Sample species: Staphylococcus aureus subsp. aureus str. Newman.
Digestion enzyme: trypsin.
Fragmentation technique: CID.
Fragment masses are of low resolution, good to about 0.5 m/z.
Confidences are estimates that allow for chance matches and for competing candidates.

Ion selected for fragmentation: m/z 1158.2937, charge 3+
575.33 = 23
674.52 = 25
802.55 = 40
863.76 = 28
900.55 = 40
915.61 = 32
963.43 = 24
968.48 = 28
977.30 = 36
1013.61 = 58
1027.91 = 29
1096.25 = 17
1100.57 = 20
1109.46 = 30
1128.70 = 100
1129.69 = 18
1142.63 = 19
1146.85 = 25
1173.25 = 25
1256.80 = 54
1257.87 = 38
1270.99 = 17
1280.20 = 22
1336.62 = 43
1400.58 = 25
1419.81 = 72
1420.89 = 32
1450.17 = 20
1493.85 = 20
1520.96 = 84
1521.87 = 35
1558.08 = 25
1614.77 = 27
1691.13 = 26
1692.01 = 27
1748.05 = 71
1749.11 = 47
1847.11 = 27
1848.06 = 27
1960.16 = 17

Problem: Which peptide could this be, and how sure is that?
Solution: TSTERPEVLDKGTVIVGGITYNNLIQSVELAR (prob. 0.99)

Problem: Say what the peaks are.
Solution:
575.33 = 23 [b(5)]
674.52 = 25 [y(6)]
802.55 = 40 [y(7)]
863.76 = 28 [b(16)++]
900.55 = 40 [b(8)]
915.61 = 32 [y(8)]
963.43 = 24 [unassigned]
968.48 = 28 [b(19)-H2O++ or b(19)-NH3++]
977.30 = 36 [b(19)++]
1013.61 = 58 [b(9)]
1027.91 = 29 [b(20)++]
1096.25 = 17 [unassigned]
1100.57 = 20 [unassigned]
1109.46 = 30 [y(21)++ or b(21)++]
1128.70 = 100 [b(10)]
1129.69 = 18 [b(10) isotope]
1142.63 = 19 [y(10)]
1146.85 = 25 [unassigned]
1173.25 = 25 [y(22)++]
1256.80 = 54 [y(11)]
1257.87 = 38 [y(11) isotope]
1270.99 = 17 [b(24)-H2O++]
1280.20 = 22 [unassigned]
1336.62 = 43 [b(25)++ or y(25)++]
1400.58 = 25 [b(26)++]
1419.81 = 72 [y(12)]
1420.89 = 32 [y(12) isotope]
1450.17 = 20 [y(27)++]
1493.85 = 20 [unassigned]
1520.96 = 84 [y(13)]
1521.87 = 35 [y(13) isotope]
1558.08 = 25 [b(29)++]
1614.77 = 27 [b(30)++]
1691.13 = 26 [y(15)]
1692.01 = 27 [y(15) isotope]
1748.05 = 71 [y(16)]
1749.11 = 47 [y(16) isotope]
1847.11 = 27 [y(17)]
1848.06 = 27 [y(17) isotope]
1960.16 = 17 [y(18)]

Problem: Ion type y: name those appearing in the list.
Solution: y6, y7, y8, y10, y11, y12, y13, y15, y16, y17, y18, y22 and y27.